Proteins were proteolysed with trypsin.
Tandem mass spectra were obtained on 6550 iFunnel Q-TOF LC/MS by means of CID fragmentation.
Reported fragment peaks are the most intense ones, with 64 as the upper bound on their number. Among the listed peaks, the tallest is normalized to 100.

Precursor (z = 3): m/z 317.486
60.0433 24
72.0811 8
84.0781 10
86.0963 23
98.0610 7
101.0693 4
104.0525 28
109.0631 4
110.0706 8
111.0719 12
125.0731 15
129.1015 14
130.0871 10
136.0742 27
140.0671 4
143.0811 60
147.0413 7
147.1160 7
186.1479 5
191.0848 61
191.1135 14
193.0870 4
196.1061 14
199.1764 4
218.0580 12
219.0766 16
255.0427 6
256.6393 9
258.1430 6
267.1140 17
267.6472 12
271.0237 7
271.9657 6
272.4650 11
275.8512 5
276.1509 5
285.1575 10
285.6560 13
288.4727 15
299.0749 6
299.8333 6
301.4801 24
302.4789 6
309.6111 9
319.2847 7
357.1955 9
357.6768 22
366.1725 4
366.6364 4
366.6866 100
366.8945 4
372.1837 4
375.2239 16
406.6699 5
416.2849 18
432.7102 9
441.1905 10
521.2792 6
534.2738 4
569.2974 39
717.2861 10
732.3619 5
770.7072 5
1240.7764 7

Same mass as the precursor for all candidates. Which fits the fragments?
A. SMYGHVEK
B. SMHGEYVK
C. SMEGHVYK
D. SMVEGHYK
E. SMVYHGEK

A, SMYGHVEK.

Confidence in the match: 95%
Annotated peaks:
mz,ion
276.1509,y2
375.2239,y3
256.6393,y4 2+
569.2974,y5
285.1575,y5 2+
732.3619,y6
366.6866,y6 2+
288.4727,y7 3+
219.0766,b2
129.1015,y1-H2O
130.0871,y1-NH3
258.1430,y2-H2O
357.6768,y6-H2O 2+
60.0433,a1
191.0848,a2
366.1725,internal HVE
72.0811,immonium V
104.0525,immonium M
110.0706,immonium H
136.0742,immonium Y